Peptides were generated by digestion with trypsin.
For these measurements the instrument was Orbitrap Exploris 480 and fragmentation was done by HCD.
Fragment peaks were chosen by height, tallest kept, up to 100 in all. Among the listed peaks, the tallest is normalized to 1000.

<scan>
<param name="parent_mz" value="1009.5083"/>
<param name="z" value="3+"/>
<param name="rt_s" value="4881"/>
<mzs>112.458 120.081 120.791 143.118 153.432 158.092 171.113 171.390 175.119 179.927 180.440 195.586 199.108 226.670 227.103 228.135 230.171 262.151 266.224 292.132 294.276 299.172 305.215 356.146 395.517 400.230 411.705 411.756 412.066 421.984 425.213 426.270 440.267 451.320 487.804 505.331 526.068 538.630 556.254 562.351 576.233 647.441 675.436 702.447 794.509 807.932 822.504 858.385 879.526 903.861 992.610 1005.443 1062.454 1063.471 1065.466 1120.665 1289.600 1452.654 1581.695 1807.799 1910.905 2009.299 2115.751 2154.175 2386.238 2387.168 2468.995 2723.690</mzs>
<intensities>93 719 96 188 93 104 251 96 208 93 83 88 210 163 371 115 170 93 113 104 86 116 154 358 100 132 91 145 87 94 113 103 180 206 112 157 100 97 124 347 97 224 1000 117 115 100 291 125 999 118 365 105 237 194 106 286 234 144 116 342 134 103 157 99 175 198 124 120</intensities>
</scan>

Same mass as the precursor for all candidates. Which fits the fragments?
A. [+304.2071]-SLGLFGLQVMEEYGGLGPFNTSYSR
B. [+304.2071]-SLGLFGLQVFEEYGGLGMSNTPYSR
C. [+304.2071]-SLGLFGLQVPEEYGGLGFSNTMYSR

C, sequence [+304.2071]-SLGLFGLQVPEEYGGLGFSNTMYSR.

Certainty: firm
Peak assignments:
| m/z | ion |
|---|---|
| 175.119 | y1 +R |
| 262.151 | y2 +S |
| 425.213 | y3 +Y |
| 556.254 | y4 +M |
| 858.385 | y7 +SNT |
| 1005.443 | y8 +F |
| 1289.600 | y12 |
| 1452.654 | y13 +Y |
| 1581.695 | y14 +E |
| 1807.799 | y16 +PE |
| 505.331 | b2 +[+304.2071]-SL |
| 562.351 | b3 +G |
| 675.436 | b4 +L |
| 822.504 | b5 +F |
| 879.526 | b6 +G |
| 992.610 | b7 +L |
| 1120.665 | b8 +Q |
| 158.092 | y1-17 |
| 647.441 | a4 |
| 794.509 | a5 |
| 143.118 | internal LG-28 |
| 171.113 | internal LG |
| 199.108 | internal PE-28 |
| 227.103 | internal PE |
| 228.135 | internal QV |
| 292.132 | internal GFS |
| 299.172 | internal GLQ |
| 356.146 | internal PEE |
| 576.233 | internal PEEYG |
| 120.081 | imm. F |
| 305.215 | tag ion |